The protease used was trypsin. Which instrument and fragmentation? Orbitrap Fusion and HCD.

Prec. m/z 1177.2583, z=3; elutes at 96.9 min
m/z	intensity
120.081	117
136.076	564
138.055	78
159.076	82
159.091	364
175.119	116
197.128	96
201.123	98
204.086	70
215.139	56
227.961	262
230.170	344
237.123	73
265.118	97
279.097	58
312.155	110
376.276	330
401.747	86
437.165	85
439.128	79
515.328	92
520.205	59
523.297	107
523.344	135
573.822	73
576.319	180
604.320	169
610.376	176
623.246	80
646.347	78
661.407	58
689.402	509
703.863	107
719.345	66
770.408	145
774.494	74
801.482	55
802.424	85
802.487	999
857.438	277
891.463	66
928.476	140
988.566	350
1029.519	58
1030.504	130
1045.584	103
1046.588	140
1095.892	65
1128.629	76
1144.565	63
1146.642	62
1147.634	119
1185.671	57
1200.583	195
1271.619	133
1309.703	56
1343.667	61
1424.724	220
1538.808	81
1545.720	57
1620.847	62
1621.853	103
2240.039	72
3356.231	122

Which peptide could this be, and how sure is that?
[+229.1629]-SGTTLLWGTYDITYIASDAAGNTASC[+57.0215]SFK[+229.1629]
Assignment confidence: secure, 99%

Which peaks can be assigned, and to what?
120.081 -> imm F; 136.076 -> imm Y; 159.076 -> internal-GT; 159.091 -> imm W; 197.128 -> internal-TL-H2O; 215.139 -> internal-TL; 230.170 -> tag ion; 237.123 -> internal-TY-CO; 265.118 -> internal-TY; 279.097 -> internal-YD; 376.276 -> y1; 437.165 -> internal-GTYD; 523.344 -> y2; 576.319 -> b4; 610.376 -> y3; 661.407 -> a5; 689.402 -> b5; 770.408 -> y4; 774.494 -> a6; 802.487 -> b6; 857.438 -> y5; 928.476 -> y6; 988.566 -> b7; 1029.519 -> y7; 1045.584 -> b8; 1128.629 -> b9-H2O; 1146.642 -> b9; 1200.583 -> y9; 1271.619 -> y10; 1309.703 -> b10; 1424.724 -> b11; 1620.847 -> b13-H2O; 1621.853 -> b13-H2O isotope

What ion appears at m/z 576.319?
Assignment for m/z 576.319: b4, i.e. the first 4 residues (SGTT), charge 1+.

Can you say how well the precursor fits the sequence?
Computed m/z 1177.2569, giving +1.2 ppm error.

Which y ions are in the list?
y1, y2, y3, y4, y5, y6, y7, y9 and y10.

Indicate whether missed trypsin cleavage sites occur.
No missed cleavages.